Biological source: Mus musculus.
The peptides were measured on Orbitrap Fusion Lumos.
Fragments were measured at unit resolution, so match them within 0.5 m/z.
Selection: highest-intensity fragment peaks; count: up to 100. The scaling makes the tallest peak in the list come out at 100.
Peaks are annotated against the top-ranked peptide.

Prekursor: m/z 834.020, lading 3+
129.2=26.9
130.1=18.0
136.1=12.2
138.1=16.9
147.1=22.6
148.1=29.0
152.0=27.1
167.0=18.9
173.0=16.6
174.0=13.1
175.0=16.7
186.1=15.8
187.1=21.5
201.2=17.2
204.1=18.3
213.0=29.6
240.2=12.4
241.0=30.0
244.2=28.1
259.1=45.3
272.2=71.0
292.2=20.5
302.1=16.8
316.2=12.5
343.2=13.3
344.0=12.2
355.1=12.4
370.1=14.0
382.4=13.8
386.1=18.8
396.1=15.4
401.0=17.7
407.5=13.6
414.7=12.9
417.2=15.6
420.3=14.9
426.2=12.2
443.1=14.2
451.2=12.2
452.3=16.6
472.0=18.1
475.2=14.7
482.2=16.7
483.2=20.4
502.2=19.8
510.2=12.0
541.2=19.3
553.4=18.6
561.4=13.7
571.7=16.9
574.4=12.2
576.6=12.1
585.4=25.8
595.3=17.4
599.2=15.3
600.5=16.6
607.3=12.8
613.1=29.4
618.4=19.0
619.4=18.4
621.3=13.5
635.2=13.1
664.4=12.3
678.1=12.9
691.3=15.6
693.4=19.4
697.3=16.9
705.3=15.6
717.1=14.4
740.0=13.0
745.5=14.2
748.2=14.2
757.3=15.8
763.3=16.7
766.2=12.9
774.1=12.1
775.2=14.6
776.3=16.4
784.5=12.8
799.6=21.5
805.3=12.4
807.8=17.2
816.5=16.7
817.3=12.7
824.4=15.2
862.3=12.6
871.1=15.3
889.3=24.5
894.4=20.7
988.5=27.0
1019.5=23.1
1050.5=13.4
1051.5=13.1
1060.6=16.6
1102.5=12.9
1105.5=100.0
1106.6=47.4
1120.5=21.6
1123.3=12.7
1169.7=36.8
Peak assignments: 136.1 = immonium Y | 272.2 = y2 | 292.2 = b2 | 585.4 = y10(2+) | 757.3 = b6-H2O or y13(2+) | 775.2 = b6 | 889.3 = b7 | 988.5 = b8 | 1019.5 = b9-H3PO4 | 1050.5 = b18(2+) | 1120.5 = b10-H3PO4 | 1169.7 = y10
ID: KYS[Phospho]NSDNVETIPNSGHM[Oxidation]EEPR
How sure: low, 60%
Runners-up: KYSNS[Phospho]DNVETIPNSGHM[Oxidation]EEPR, very low, 35%
The doubt is over which residue is modified.
Organism: Mus musculus
Precursor neutral mass: 2499.038 Da